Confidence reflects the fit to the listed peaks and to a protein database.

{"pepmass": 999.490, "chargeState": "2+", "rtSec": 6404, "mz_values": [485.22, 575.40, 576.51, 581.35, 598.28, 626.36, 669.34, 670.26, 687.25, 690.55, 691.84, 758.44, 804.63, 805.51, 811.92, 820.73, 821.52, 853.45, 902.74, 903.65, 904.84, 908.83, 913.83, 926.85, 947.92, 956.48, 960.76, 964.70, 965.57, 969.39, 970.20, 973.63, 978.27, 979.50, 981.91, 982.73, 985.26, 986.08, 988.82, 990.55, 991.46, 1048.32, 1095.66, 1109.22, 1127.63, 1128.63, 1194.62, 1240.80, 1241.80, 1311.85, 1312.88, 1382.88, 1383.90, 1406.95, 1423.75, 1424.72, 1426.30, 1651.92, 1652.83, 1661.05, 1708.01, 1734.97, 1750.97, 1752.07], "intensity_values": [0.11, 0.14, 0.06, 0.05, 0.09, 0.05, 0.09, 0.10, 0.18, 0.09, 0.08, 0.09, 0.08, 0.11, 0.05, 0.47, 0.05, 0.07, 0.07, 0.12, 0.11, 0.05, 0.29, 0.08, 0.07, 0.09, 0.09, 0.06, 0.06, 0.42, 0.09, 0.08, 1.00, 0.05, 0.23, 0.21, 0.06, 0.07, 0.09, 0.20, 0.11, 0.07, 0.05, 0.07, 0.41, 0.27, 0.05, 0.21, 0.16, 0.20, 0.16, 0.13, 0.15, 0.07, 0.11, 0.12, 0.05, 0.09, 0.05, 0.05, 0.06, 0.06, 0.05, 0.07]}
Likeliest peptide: (carb)-EADGSIAALHSVNDLDVTK
Certainty: 80%
Peak identities:
485.22 b5-H2O
575.40 y5
576.51 y5 13C
598.28 b6-H2O
669.34 b7-H2O
687.25 b7
690.55 y6
691.84 y13^2
758.44 b8
804.63 y7
820.73 y16^2
853.45 b9-H2O
903.65 y8
913.83 y18^2
973.63 y9-NH3
1095.66 b11
1127.63 y10
1128.63 y10 13C
1194.62 b12
1240.80 y11
1241.80 y11 13C
1311.85 y12
1312.88 y12 13C
1382.88 y13
1423.75 b14
1424.72 b14 13C
1651.92 b16
1652.83 b16 13C
1750.97 b17

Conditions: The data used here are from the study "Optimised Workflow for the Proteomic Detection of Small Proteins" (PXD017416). Material from Bacillus subtilis subsp. subtilis str. 168 was analysed. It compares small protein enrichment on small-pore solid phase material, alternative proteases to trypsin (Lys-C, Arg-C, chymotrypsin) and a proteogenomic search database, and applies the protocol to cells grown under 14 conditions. Experimental condition: strain: 168 trp+; material: cells; extract: Lys-C digest; method: LTQ Orbitrap Elite, CID. Protease for the digest: trypsin. Peptides were fragmented with CID. Fragment m/z values are accurate only to about 0.5.